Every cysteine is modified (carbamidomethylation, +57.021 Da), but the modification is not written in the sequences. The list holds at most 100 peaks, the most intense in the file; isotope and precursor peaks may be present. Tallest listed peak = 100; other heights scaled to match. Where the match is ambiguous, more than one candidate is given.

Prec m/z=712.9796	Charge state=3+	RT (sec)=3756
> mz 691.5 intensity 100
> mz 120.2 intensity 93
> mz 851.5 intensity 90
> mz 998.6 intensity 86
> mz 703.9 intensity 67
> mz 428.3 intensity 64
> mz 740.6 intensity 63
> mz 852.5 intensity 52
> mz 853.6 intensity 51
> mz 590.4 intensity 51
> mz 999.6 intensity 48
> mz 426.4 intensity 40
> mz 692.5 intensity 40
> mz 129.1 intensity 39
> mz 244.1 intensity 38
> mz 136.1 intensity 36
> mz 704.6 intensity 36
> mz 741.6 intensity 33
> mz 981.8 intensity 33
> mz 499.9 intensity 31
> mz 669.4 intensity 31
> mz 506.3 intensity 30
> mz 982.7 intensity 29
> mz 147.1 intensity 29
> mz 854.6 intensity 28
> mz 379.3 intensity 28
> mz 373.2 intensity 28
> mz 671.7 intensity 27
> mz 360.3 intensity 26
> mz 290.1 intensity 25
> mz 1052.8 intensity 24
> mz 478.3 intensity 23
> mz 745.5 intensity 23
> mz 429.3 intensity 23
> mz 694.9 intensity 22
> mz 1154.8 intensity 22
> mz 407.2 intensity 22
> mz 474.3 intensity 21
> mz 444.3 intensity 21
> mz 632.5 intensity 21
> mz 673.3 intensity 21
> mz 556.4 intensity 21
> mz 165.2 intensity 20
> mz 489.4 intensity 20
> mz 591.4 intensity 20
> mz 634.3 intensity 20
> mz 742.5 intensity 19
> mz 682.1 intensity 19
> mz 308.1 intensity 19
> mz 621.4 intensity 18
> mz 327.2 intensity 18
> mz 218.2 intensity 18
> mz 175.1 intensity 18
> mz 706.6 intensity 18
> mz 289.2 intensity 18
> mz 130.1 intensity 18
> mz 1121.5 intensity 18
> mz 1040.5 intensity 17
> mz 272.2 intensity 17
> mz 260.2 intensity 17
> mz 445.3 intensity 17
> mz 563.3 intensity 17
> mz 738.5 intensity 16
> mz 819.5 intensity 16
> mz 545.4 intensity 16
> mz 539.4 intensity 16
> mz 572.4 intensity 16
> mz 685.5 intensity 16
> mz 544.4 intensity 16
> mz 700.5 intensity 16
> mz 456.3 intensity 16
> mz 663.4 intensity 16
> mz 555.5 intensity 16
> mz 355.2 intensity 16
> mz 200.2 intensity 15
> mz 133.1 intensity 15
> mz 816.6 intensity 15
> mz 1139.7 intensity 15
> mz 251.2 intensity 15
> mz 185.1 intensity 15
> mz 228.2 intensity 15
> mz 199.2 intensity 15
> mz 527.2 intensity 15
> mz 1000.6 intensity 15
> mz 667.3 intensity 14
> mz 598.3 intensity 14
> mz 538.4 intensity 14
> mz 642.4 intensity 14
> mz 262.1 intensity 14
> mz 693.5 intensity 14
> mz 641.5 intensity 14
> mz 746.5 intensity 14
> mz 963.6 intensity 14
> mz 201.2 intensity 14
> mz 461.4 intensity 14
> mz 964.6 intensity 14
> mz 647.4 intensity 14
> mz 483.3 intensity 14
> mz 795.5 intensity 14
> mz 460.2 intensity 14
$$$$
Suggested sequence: GADYVCESTGVFCTTEAAAK
Probability: 0.99
Other candidates: none
Elemental formula: C89H137N23O34S2; Theoretical neutral mass: 2135.9140 Da; Mass error: +1.4 ppm; Share of listed intensity explained: 41%; Cleavages seen: 14 of 19; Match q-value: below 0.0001; Taxon: Toxoplasma gondii; Observed mass: 2135.917 Da; Stretches of unproven order: G1-A2, C6-E7, S8-V11
Ion assignments: y7 (691.5), Imm-F (120.2), y8 (851.5), y9 (998.6), y8 isotope (852.5), y6 (590.4), y9 isotope (999.6), y8++ (426.4), y7 isotope (692.5), b2 (129.1), b3 (244.1), Imm-Y (136.1), y9++ (499.9), b5 (506.3), y1 (147.1), a4 (379.3), y4 (360.3), a5 (478.3), b4 (407.2), y5 (489.4), y6 isotope (591.4), y2 (218.2), y3 (289.2), b11-H2O (1121.5), b10 or y19++ (1040.5), y6-H2O (572.4), y15++ (816.6), b7 (795.5)

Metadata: Sample from Toxoplasma gondii. Digestion enzyme: trypsin. Instrument of acquisition: Orbitrap Eclipse. Low-resolution MS/MS; allow 0.5 m/z on fragment masses.